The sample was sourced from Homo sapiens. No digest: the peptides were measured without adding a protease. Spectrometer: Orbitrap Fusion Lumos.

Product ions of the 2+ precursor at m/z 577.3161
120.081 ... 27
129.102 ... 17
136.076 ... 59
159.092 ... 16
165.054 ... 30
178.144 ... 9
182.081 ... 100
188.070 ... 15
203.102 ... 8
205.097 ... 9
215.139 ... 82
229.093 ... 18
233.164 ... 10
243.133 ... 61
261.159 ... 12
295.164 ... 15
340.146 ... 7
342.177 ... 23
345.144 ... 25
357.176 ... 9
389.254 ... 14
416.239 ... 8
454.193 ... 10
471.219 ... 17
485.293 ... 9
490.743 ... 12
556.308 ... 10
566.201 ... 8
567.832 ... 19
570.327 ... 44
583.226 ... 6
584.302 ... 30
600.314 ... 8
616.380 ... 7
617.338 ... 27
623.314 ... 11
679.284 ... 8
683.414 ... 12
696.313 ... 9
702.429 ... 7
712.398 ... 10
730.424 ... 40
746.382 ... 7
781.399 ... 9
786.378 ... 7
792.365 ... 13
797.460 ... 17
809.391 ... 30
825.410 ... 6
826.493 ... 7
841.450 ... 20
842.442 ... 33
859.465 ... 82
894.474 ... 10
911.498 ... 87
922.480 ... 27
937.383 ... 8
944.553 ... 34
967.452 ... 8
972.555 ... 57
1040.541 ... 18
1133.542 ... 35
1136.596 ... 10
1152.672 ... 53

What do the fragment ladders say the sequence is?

A neutral mass of 1152.618 Da follows from the precursor at m/z 577.3161 with charge 2+.

The y ladder begins at 19.018 (water plus a proton) and is read from the C-terminus:
y1 182.081: +163.063 = Y
y2 295.164: +113.083 = L/I
y4 570.327: +275.163 = perhaps F + K (order unknown)
y5 683.414: +113.087 = L/I
y6 797.460: +114.046 = N
y7 911.498: +114.038 = N
y8 1040.541: +129.043 = E
The gap from the last y ion to the whole peptide (MH+) is 113.08, which corresponds to L/I

Start at 1.007 (a proton) and follow the b series from the N-terminus:
b2 243.133: +242.126 = perhaps E + L/I, or K + N (order unknown)
b3 357.176: +114.043 = N
b4 471.219: +114.043 = N
b5 584.302: +113.083 = L/I
b6 712.398: +128.096 = K
b7 859.465: +147.067 = F
b8 972.555: +113.090 = L/I
Mass difference, last b ion to MH+ minus H2O: 163.06 = Y

For the matched peptide, LENNIKFLY, the calculated mass is 1152.618 Da. The ladders do not distinguish L from I.

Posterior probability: 99%
Annotated peaks:
120.081,imm F
136.076,imm Y
182.081,y(1)
215.139,a(2)
229.093,int NN
233.164,int FL-CO
243.133,b(2)
261.159,int FL
295.164,y(2)
340.146,b(3)-NH3
342.177,int NNI
357.176,b(3)
389.254,int IKF
454.193,b(4)-NH3
471.219,b(4)
556.308,a(5)
570.327,y(4)
584.302,b(5)
683.414,y(5)
712.398,b(6)
797.460,y(6)
841.450,b(7)-H2O
842.442,b(7)-NH3
859.465,b(7)
894.474,y(7)-NH3
911.498,y(7)
944.553,a(8)
972.555,b(8)
1040.541,y(8)